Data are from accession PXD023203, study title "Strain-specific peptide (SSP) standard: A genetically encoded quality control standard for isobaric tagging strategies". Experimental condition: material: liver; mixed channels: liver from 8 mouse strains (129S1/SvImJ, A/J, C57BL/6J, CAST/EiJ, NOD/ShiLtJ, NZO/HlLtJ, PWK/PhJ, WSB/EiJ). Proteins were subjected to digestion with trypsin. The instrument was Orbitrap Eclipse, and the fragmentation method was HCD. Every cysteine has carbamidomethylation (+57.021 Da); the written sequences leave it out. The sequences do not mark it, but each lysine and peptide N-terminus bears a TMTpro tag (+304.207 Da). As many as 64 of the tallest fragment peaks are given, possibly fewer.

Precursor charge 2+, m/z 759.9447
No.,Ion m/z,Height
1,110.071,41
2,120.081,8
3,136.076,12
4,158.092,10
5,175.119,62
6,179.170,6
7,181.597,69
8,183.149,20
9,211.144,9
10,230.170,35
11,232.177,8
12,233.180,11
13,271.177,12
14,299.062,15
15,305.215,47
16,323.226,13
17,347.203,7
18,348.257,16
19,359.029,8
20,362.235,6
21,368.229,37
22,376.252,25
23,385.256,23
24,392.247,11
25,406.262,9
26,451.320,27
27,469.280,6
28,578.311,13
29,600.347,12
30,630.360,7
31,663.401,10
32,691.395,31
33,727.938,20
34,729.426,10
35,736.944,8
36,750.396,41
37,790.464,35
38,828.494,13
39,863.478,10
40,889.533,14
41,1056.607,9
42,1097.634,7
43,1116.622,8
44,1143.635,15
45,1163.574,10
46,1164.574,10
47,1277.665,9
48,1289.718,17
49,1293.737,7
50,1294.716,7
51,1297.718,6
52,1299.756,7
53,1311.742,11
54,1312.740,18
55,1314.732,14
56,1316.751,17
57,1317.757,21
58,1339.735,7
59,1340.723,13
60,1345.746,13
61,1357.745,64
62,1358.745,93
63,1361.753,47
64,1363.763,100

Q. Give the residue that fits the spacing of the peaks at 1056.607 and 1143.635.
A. Observed 87.028, residue mass 87.032, matched to serine (S).

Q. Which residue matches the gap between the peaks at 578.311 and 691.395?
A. The gap is 113.084, which matches leucine or isoleucine (L/I), residue mass 113.084.

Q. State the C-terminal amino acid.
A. R (arginine).

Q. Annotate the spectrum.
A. 175.119 y1, 385.256 y3, 630.360 y6, 729.426 y7, 828.494 y8, 1056.607 y10, 1143.635 y11, 376.252 b1, 578.311 b3, 691.395 b4, 790.464 b5, 889.533 b6, 158.092 y1-NH3, 271.177 y2-NH3, 368.229 y3-NH3, 469.280 y4-NH3, 1116.622 b9-H2O, 348.257 a1, 663.401 a4, 305.215 cleaved tag

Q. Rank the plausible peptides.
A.
* ASS(fo)IVVSGTPIR 85%
* AS(fo)SIVVSGTPIR 5%
The fragments leave the site open.

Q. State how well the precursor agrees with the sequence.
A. From the calculated m/z, 759.9442, an error of +0.7 ppm follows.

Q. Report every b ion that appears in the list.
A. b1, b3, b4, b5 and b6.

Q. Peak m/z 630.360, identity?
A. That's y6 at m/z 630.360, in other words the last 6 residues (SGTPIR), charge 1+.